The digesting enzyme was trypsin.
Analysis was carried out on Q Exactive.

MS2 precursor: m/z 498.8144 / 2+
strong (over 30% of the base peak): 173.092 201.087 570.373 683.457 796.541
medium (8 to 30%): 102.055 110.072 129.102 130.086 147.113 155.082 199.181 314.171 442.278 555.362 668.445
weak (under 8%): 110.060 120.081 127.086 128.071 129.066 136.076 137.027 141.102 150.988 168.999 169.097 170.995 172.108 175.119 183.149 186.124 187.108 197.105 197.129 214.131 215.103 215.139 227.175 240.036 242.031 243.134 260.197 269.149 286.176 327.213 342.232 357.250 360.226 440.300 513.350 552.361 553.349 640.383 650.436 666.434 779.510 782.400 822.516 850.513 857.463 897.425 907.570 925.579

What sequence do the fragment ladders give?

Precursor: m/z 498.8144; charge: 2+; neutral mass: 995.614 Da.

The y ions, taken from the C-terminus, build up from water plus a proton (19.018):
y1 147.113: +128.095 = K
y2 260.197: +113.084 = L/I
y3 357.250: +97.053 = P
y4 513.350: +156.100 = R
y5 570.373: +57.023 = G
y6 683.457: +113.084 = L/I
y7 796.541: +113.084 = L/I
y8 925.579: +129.038 = E
The gap from the last y ion to the whole peptide (MH+) is 71.04, which corresponds to A

b ladder as read from the N-terminus, with a proton (1.007) as the base:
b2 201.087: +200.080 = possibly A + E, or C + P
b3 314.171: +113.084 = L/I
b? 640.383: +326.212 = a gap of unknown composition
b? 850.513: +210.130 = possibly L/I + P
MH+ less water exceeds the last b ion by 128.10, corresponding to K

Peptide match AELLGRPLK; calc. mass 995.613 Da. The steps do not tell L from I, so the letters chosen there are not shown by the ladders.

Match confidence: 99%
What each peak is: 147.113 y1 +K, 260.197 y2 +L, 357.250 y3 +P, 513.350 y4 +R, 570.373 y5 +G, 683.457 y6 +L, 342.232 y6^2, 796.541 y7 +L, 925.579 y8 +E, 201.087 b2 +AE, 314.171 b3 +L, 640.383 b6 +LGR, 850.513 b8 +PL, 129.102 y1-H2O, 130.086 y1-NH3, 553.349 y5-NH3, 666.434 y6-NH3, 779.510 y7-NH3, 907.570 y8-H2O, 173.092 a2, 286.176 a3, 822.516 a8, 199.181 int(LL-CO), 214.131 int(GR), 215.139 int(EL-CO), 227.175 int(LL), 243.134 int(EL), 327.213 int(LGR), 440.300 int(LLGR), 102.055 immonium E